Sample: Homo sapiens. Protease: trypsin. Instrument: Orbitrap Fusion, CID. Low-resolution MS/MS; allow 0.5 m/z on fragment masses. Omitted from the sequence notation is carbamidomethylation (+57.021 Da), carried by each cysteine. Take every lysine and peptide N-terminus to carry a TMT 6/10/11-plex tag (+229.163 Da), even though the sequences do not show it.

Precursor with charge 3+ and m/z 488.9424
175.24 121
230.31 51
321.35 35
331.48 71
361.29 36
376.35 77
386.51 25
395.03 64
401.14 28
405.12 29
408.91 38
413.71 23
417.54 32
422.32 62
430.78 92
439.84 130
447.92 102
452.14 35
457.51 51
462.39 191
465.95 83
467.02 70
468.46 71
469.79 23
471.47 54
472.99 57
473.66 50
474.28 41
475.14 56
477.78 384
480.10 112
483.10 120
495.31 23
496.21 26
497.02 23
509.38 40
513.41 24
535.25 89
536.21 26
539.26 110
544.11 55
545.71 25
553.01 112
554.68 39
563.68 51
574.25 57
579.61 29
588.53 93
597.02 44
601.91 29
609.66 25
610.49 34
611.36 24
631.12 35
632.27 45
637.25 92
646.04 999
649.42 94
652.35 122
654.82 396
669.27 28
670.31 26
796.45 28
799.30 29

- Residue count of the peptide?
  The peptide is 11 residues long.

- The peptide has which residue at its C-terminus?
  R = arginine.

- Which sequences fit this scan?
  RIGLFNSSADR
Chance of being right: 99%

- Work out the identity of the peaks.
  {"y1": 175.24, "y3": 361.29, "y5": 535.25, "y6": 649.42, "y7": 796.45, "b6^2": 465.95, "b8^2": 553.01, "b9^2": 588.53, "b10^2": 646.04, "b3-NH3": 539.26, "b4-NH3": 652.35, "b10-H2O^2 or b10-NH3^2": 637.25, "parent-H2O^3": 483.10, "y5 M+1": 536.21}

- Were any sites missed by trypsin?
  The number of missed sites is 1: after R1.

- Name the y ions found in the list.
  y1, y3, y5, y6 and y7.

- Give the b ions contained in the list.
  b6, b8, b9 and b10.